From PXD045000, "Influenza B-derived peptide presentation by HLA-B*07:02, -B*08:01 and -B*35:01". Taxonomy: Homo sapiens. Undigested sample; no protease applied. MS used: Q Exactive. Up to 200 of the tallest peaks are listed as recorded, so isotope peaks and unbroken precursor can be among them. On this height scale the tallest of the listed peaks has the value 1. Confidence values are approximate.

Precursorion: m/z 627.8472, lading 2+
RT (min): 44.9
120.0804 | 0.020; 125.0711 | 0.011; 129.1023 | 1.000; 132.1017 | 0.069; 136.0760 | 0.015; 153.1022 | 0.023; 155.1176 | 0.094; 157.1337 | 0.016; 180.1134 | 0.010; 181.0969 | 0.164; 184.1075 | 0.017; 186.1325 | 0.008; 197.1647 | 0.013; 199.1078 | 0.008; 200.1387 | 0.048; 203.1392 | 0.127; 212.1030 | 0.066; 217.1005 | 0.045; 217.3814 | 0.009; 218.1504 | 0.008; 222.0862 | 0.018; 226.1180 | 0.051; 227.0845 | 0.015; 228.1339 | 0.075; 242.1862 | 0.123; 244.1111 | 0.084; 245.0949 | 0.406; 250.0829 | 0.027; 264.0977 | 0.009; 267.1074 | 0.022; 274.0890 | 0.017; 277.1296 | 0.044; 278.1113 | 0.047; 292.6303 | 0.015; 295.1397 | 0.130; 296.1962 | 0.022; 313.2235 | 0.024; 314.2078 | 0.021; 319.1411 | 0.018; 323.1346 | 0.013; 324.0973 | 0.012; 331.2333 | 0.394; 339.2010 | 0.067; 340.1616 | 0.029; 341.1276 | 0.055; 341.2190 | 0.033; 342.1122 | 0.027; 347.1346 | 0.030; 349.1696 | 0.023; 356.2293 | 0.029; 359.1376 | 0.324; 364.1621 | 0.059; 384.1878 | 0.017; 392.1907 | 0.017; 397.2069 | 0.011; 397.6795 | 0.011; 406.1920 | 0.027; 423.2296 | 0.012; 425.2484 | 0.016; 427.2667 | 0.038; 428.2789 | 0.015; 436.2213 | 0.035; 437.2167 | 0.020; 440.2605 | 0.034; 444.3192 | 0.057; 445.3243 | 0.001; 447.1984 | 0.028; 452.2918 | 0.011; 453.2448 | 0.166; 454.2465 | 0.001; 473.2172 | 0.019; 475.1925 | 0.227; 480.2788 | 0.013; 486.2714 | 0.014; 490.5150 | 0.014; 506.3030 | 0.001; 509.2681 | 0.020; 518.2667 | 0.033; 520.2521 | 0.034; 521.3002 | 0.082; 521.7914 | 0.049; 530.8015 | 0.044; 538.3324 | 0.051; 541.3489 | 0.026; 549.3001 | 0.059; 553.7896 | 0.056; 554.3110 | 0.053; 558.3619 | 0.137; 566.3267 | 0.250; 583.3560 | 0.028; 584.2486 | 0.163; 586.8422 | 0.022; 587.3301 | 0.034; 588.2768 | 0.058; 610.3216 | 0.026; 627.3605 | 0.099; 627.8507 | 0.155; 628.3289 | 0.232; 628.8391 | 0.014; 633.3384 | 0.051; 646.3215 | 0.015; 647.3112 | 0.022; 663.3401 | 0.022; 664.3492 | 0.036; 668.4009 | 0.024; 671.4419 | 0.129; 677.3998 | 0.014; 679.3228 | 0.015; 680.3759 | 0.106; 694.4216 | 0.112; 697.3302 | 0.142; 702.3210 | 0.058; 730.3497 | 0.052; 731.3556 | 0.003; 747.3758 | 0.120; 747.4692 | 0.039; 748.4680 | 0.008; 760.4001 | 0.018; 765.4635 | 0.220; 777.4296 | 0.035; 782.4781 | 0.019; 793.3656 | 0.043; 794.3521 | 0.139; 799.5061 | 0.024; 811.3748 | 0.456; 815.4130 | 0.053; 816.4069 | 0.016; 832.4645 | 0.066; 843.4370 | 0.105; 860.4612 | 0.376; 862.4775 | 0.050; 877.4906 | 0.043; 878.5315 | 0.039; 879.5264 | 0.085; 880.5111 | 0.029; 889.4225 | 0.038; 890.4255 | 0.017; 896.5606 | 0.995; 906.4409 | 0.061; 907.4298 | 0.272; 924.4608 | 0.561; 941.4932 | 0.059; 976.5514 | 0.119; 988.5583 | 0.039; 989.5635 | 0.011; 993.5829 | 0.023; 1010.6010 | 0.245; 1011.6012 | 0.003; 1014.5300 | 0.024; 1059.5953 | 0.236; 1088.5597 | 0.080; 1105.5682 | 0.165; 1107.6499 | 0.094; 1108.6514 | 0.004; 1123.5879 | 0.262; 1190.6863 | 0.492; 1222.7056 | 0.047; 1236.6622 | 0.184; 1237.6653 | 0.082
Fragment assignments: 132.10 y_1 +L, 203.14 y_2 +A, 331.23 y_3 +K, 444.32 y_4 +I, 558.36 y_5 +N, 671.44 y_6 +L, 799.51 y_7 +Q, 896.56 y_8 +P, 1010.60 y_9 +N, 1107.65 y_10 +P, 245.09 b_2 +M(+15.99)P, 359.14 b_3 +N, 584.25 b_5 +PQ, 697.33 b_6 +L, 811.37 b_7 +N, 924.46 b_8 +I, 1123.59 b_10 +KA, 313.22 y_3-H2O, 314.21 y_3-NH3, 782.48 y_7-NH3, 879.53 y_8-NH3, 440.26 y_8-NH3²⁺, 993.58 y_9-NH3, 181.10 b_2-CH4SO, 227.08 b_2-H2O, 295.14 b_3-CH4SO, 341.13 b_3-H2O, 342.11 b_3-NH3, 392.19 b_4-CH4SO, 520.25 b_5-CH4SO, 633.34 b_6-CH4SO, 679.32 b_6-H2O, 747.38 b_7-CH4SO, 793.37 b_7-H2O, 794.35 b_7-NH3, 860.46 b_8-CH4SO, 906.44 b_8-H2O, 907.43 b_8-NH3, 988.56 b_9-CH4SO, 518.27 b_9-NH3²⁺, 1059.60 b_10-CH4SO, 1105.57 b_10-H2O, 553.79 b_10-NH3²⁺, 217.10 a_2, 627.85 precursor²⁺, 184.11 PN-CO internal, 200.14 KA internal, 212.10 PN internal, 226.12 PQ internal, 228.13 LN internal, 242.19 IK internal, 339.20 PQL internal, 340.16 NPQ internal, 341.22 LNI internal, 356.23 NIK internal, 427.27 NIKA internal, 437.22 PNPQ internal, 453.24 NPQL internal, 566.33 PQLNI internal, 694.42 PQLNIK internal, 445.32 y_4 isotope, 454.25 NPQL internal isotope, 989.56 b_9-CH4SO isotope, 1011.60 y_9 isotope, 1108.65 y_10 isotope
Hits:
1. M(+15.99)PNPQLNIKAL, very strong, 99%
Mods: oxidation on M1 | Molecular formula: C55H95N15O16S | Monoisotopic mass: 1253.6802 Da | Precursor mass error: -0.3 ppm | Share of listed intensity explained: 61% | Bonds covered: 10 of 10 | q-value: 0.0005 | Protein: 3-keto-steroid reductase/17-beta-hydroxysteroid dehydrogenase 7 (HSD17B7, P56937) | Position in protein: 94-104 | Taxon: Homo sapiens | Order not shown by the fragments: none